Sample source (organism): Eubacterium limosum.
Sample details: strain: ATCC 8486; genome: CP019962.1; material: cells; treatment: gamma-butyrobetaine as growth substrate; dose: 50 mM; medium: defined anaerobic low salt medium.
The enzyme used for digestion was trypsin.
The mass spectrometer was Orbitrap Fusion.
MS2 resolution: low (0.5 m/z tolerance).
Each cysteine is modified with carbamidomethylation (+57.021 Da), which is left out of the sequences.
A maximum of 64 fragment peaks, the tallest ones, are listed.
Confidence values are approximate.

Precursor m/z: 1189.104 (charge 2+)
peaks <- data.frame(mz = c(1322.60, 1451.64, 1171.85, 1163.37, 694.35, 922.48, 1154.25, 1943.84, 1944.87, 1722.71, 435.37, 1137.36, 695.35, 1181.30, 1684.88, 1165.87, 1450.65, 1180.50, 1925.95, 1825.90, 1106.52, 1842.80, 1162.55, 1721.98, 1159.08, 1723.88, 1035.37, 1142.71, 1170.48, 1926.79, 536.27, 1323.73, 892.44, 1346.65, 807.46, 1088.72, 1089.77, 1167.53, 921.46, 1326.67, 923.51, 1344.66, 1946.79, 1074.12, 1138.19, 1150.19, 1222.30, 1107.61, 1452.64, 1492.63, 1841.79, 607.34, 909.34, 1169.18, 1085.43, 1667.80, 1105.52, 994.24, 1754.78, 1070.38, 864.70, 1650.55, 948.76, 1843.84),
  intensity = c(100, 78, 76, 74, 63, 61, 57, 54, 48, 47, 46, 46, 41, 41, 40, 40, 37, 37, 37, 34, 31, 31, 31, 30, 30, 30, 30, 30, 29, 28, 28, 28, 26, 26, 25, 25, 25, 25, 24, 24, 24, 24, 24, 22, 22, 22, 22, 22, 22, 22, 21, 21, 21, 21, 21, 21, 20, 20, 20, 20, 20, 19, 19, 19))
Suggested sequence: VTAAANQGTIESEALNLSATPYR (90%)
Mods: none
Formula: C101H165N29O37
Bond coverage: 9 of 22
Measured neutral mass: 2376.193 Da
Residues whose order the peaks leave open: V1-Q7, G8-I10, E11-E13, A14-L15, P21-R23
Peak labels: 435.37 = y3, 536.27 = y4, 607.34 = y5, 694.35 = y6, 807.46 = y7, 909.34 = b10-H2O, 921.46 = y8, 1105.52 = y10, 1180.50 = parent-H2O 2+, 1326.67 = b14-NH3, 1450.65 = y13, 1721.98 = y16, 1841.79 = b19